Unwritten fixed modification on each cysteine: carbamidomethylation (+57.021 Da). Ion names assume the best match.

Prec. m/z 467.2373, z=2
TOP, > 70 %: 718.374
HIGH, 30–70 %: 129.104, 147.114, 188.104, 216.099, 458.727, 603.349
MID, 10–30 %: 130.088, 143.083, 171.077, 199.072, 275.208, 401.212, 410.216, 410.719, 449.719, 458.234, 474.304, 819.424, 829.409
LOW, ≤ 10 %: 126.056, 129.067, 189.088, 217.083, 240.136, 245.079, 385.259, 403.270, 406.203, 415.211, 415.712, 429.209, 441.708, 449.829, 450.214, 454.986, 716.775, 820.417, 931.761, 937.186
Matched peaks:
mz,ion
718.37,y6
458.73,precursor-NH3(2+)
188.10,a2
603.35,y5
129.10,y1-H2O
216.10,b2
147.11,y1
458.23,precursor-H2O(2+)
410.22,y7(2+)
819.42,y7
474.30,y4
275.21,y2
401.21,y7-H2O(2+)
199.07,b2-NH3
130.09,y1-NH3
245.08,internal DE
189.09,internal TD-CO
217.08,internal TD
403.27,y3
385.26,y3-H2O
Interpretation: NTDEAQKK (very strong)
Mods: none; Calculated mass: 932.4563 Da; Error: +4.0 ppm; Bond coverage: 7 of 7; Precursor neutral mass: 932.460 Da; Residues the ladder does not order: none

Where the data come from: The biological material was derived from Homo sapiens. Peptides were fragmented with HCD.